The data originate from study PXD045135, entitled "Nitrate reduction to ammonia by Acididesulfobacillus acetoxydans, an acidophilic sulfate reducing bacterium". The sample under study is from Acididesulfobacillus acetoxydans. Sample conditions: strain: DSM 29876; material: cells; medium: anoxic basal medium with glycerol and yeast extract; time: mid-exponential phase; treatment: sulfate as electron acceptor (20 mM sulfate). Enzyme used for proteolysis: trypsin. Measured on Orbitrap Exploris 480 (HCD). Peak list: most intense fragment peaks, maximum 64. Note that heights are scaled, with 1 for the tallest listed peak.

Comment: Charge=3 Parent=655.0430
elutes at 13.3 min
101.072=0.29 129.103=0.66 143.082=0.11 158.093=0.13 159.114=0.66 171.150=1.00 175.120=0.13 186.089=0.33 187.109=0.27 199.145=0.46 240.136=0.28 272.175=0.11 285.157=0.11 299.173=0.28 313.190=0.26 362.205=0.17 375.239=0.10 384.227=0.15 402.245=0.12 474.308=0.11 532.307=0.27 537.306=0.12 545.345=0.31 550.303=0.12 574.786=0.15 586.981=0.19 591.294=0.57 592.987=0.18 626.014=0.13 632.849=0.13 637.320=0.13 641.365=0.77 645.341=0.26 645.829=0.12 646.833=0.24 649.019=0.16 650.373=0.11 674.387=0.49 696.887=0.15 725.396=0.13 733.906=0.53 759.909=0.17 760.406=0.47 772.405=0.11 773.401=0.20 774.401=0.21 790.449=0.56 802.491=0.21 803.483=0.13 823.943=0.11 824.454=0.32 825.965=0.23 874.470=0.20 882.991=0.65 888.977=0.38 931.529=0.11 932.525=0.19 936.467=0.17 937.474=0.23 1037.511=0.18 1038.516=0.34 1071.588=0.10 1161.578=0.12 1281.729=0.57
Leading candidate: VVNALGQPID[Dehydrated]GKGEIKTNK, very low; alternatively VVNALGQPIDGKGE[Dehydrated]IKTNK, very low
Precursor neutral mass: 1962.107 Da
Fragment ions (best match):
362.205: y3
1071.588: y10
1281.729: y12
641.365: y12^2
733.906: y14^2
790.449: y15^2
825.965: y16^2
882.991: y17^2
932.525: y18^2
199.145: b2
313.190: b3
384.227: b4
129.103: y1-H2O
632.849: y12-NH3^2
696.887: y13-NH3^2
725.396: y14-NH3^2
874.470: y17-NH3^2
537.306: b6-NH3
171.150: a2
285.157: internal-VNA
299.173: internal-NAL
550.303: internal-PID[Dehydrated]GKG
101.072: imm. Q